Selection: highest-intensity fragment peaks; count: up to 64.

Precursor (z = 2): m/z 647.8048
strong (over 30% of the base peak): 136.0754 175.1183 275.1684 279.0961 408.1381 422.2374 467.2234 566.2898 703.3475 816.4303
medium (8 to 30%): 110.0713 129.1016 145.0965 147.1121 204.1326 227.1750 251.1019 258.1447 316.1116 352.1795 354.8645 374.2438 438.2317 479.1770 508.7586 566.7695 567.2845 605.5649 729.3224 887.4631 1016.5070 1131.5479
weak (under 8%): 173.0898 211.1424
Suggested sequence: YDEALHVYER, probability 99%
Modified residues: none
Calculated mass: 1293.5990 Da
Intensity explained: 73%
Bond coverage: 8 of 9
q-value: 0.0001
Peak labels:
175.1183: y1 +R
467.2234: y3 +YE
566.2898: y4 +V
703.3475: y5 +H
352.1795: y5²⁺
816.4303: y6 +L
887.4631: y7 +A
1016.5070: y8 +E
508.7586: y8²⁺
1131.5479: y9 +D
279.0961: b2 +YD
408.1381: b3 +E
479.1770: b4 +A
729.3224: b6 +LH
251.1019: a2
316.1116: int DEA
110.0713: Imm-H
136.0754: Imm-Y

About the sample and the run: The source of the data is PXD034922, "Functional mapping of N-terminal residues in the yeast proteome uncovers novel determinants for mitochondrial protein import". Organism of origin: Saccharomyces cerevisiae. Sample conditions: strain: BY4741; material: cells; genotype: NAT3-protein A tagged; treatment: bait Nat3p (NatB); extract: IgG affinity purification of translating ribosomes (sel-TRAP). The protein sample was treated with trypsin for digestion. Spectra were acquired by HCD fragmentation; the instrument was Q Exactive.